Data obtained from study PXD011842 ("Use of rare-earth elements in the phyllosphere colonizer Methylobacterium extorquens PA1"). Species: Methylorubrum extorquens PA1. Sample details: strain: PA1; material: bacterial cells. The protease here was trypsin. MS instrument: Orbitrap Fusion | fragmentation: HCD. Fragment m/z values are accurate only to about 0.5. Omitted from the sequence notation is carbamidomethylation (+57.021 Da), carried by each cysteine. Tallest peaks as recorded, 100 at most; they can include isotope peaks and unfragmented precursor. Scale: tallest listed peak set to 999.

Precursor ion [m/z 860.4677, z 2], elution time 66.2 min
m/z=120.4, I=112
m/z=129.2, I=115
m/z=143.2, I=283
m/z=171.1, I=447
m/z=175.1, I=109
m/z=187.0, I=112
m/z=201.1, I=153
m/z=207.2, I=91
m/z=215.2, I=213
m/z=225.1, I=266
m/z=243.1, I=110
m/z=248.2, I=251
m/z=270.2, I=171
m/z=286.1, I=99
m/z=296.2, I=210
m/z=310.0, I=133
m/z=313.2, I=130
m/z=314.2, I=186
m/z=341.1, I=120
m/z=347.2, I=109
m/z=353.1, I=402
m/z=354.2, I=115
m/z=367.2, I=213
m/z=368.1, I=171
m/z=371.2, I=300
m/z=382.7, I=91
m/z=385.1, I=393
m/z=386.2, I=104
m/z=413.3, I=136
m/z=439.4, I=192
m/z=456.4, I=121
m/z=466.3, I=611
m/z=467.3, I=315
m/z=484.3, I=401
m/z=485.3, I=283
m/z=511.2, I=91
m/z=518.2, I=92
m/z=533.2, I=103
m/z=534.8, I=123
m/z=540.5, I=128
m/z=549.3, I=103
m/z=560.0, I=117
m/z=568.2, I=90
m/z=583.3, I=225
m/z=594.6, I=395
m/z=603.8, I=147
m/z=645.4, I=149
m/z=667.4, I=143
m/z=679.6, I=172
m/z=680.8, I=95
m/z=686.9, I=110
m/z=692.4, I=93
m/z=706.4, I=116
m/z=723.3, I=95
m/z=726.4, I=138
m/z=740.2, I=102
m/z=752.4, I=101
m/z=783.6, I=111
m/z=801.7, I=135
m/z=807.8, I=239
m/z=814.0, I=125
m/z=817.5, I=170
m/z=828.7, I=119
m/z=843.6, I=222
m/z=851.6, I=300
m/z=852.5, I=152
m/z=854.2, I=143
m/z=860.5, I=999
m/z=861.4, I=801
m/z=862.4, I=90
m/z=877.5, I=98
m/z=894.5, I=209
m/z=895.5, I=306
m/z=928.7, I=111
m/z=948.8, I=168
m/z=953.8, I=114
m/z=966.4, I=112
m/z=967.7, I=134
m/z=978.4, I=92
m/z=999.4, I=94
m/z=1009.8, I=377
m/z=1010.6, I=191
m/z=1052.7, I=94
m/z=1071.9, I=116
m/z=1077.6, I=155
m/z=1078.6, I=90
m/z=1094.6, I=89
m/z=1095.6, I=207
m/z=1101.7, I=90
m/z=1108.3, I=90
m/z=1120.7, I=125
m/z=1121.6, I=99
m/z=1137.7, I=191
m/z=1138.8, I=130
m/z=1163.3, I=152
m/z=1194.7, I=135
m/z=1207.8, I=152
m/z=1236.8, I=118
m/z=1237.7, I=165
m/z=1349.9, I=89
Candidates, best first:
- AVVTLVQDGDGFK[Carbamyl]VTK (confidence 90%)
Modifications: carbamylation on K13 | Formula: C76H126N20O25 | Monoisotopic mass: 1718.9203 Da | Precursor error: +0.3 ppm | Matched intensity: 25% | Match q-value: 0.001 | Measured neutral mass: 1718.921 Da | Stretches of unproven order: A1-V2, Q7-D8, G9-K13, T15-K16
Peak assignments: 248.2 = y2 | 347.2 = y3 | 894.5 = y8 | 1137.7 = y10 | 1349.9 = y12 | 171.1 = b2 | 270.2 = b3 | 371.2 = b4 | 484.3 = b5 | 583.3 = b6 | 129.2 = y1-H2O | 353.1 = b4-H2O | 466.3 = b5-H2O | 143.2 = a2 | 456.4 = a5 | 851.6 = parent-H2O++ | 354.2 = b4-H2O isotope | 1138.8 = y10 isotope